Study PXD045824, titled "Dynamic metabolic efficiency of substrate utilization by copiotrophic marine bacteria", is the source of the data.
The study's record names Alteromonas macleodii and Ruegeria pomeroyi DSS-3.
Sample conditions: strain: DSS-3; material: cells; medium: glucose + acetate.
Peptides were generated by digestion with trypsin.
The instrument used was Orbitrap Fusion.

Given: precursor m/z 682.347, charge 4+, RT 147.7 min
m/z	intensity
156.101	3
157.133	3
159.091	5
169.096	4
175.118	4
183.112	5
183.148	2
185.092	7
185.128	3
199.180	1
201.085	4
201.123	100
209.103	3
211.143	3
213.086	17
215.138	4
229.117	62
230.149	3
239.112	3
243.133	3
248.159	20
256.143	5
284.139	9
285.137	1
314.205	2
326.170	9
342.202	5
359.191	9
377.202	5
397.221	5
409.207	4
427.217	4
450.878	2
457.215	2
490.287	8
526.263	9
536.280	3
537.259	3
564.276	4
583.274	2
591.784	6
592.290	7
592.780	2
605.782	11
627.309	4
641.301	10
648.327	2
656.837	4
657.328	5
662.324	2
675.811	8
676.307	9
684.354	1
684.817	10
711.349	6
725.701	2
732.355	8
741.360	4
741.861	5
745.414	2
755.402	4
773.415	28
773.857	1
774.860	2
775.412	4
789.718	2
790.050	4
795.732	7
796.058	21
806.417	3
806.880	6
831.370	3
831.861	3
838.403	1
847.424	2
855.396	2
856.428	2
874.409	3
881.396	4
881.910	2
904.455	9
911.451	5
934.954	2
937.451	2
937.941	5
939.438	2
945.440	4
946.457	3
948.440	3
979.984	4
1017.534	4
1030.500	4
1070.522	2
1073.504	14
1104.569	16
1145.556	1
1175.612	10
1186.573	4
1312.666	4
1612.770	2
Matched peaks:
248.159  y2
377.202  y3
490.287  y4
773.415  y6
904.455  y7
1017.534  y8
1104.569  y9
1175.612  y10
1312.666  y11
656.837  y11 2+
911.451  y15 2+
979.984  y16 2+
1030.500  y17 2+
795.732  y20 3+
229.117  b2
342.202  b3
230.149  y2-H2O
359.191  y3-H2O
755.402  y6-H2O
648.327  y11-NH3 2+
201.123  a2
314.205  a3
183.148  internal-IP-CO
185.092  internal-PD-CO
209.103  internal-HA
211.143  internal-IP
213.086  internal-PD
215.138  internal-LT
239.112  internal-TH
243.133  internal-LE
256.143  internal-PW-CO
284.139  internal-PW
326.170  internal-IPD
397.221  internal-PWL
427.217  internal-PDLT
526.263  internal-PWLE
564.276  internal-PDLTH
627.309  internal-PWLET
159.091  immonium W
Matches:
- DLIPDLTHFYAQHASIMPWLETK [99%]
Mods: none | Chemical formula: C127H188N30O35S | Explained intensity: 62% | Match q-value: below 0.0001 | Protein: Succinate dehydrogenase iron-sulfur subunit (sdhB, Q5LXE7) | Position in protein: 124-146 | Protein's organism: Ruegeria pomeroyi | Observed mass: 2725.359 Da